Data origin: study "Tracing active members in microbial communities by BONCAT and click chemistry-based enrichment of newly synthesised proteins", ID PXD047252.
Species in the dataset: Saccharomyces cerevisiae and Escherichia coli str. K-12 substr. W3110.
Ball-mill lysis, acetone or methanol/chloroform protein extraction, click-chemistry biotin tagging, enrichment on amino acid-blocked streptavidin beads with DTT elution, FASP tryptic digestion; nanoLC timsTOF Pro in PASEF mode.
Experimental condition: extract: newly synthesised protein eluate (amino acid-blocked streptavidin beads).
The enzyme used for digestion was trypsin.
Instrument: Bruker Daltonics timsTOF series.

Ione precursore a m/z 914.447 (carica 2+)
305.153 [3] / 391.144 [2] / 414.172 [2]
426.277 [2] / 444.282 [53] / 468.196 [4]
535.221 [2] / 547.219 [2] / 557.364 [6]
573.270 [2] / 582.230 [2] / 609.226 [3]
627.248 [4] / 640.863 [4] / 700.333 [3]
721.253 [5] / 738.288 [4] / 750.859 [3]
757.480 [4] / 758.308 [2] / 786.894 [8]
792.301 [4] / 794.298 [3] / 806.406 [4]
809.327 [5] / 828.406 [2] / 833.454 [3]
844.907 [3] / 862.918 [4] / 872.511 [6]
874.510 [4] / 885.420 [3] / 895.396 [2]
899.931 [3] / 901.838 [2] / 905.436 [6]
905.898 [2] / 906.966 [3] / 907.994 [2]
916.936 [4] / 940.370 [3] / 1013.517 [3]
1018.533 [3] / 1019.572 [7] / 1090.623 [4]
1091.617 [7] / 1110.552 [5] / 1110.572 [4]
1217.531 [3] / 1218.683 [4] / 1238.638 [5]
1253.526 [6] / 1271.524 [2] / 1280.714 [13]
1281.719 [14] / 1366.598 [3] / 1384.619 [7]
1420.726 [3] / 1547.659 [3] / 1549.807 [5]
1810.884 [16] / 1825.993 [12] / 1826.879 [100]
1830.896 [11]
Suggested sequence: C(cam)TFSNQAFDSLIPSLK (strong)
Calculated monoisotopic mass: 1826.8873 Da
From protein: Putative ABC transporter arginine-binding protein 2 (artI, P30859)
Residues: 62-77
Protein's organism: Escherichia coli
Precursor neutral mass: 1826.879 Da
Peptide ends: one end was not made by the enzyme
Order taken from the database: C1-N5, S10-L11, P13-K16
Fragment assignments: 391.144 b3-H2O, 426.277 y4-H2O, 444.282 y4, 557.364 y5, 721.253 b6-NH3, 738.288 b6, 757.480 y7, 792.301 b7-NH3, 809.327 b7, 872.511 y8, 905.436 precursor-H2O^2+, 1019.572 y9, 1090.623 y10, 1218.683 y11, 1253.526 b11-H2O, 1271.524 b11, 1366.598 b12-H2O, 1384.619 b12, 1549.807 y14-NH3